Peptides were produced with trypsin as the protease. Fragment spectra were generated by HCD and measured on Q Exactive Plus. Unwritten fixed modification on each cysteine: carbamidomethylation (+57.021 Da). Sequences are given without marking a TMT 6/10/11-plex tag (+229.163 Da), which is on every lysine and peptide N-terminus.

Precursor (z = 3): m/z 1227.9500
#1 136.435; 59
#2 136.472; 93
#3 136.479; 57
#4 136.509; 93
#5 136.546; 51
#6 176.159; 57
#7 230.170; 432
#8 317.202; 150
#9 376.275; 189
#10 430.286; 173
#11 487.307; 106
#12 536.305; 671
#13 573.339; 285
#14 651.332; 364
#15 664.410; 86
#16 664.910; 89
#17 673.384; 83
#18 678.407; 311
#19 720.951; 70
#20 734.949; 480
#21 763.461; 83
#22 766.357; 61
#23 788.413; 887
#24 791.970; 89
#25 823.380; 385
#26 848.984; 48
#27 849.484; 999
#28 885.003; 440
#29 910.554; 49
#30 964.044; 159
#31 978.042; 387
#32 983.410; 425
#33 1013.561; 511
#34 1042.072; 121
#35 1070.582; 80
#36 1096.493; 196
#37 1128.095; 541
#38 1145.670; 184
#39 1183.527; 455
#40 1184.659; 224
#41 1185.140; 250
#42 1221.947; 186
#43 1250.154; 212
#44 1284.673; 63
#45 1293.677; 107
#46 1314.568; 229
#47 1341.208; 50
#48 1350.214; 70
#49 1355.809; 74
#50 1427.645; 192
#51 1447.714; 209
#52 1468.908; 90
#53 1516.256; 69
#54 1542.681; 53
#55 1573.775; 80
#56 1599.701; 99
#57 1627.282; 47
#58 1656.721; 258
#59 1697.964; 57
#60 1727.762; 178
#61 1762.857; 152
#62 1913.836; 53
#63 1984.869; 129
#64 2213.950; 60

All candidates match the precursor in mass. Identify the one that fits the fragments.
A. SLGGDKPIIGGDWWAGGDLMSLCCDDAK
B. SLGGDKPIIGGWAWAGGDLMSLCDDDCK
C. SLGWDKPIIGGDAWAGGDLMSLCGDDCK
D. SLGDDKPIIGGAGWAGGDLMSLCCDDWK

Answer C: SLGWDKPIIGGDAWAGGDLMSLCGDDCK. A count of matched b and y ions gives 4 for A, 9 for B, 43 for C and 5 for D.

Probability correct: 99%
What each peak is: 230.17 [cleaved tag] | 317.20 [b1] | 376.28 [y1] | 430.29 [b2] | 487.31 [b3] | 536.31 [y2] | 573.34 [b6++] | 651.33 [y3] | 673.38 [b4] | 678.41 [b8++] | 734.95 [b9++] | 763.46 [b10++] | 766.36 [y4] | 788.41 [b5] | 791.97 [b11++] | 823.38 [y5] | 849.48 [b12++] | 885.00 [b13++] | 978.04 [b14++] | 983.41 [y6] | 1013.56 [b15++] | 1042.07 [b16++] | 1070.58 [b17++] | 1096.49 [y7] | 1128.10 [b18++] | 1145.67 [b6] | 1183.53 [y8] | 1221.95 [prec-H2O+++] | 1250.15 [b20++] | 1284.67 [b21-H2O++] | 1293.68 [b21++] | 1314.57 [y9] | 1341.21 [b22-H2O++] | 1350.21 [b22++] | 1355.81 [b8] | 1427.65 [y10] | 1447.71 [y23++] | 1516.26 [b25++] | 1542.68 [y11] | 1573.78 [b26++] | 1599.70 [y12] | 1656.72 [y13] | 1697.96 [b12] | 1727.76 [y14] | 1913.84 [y15] | 1984.87 [y16] | 2213.95 [y19]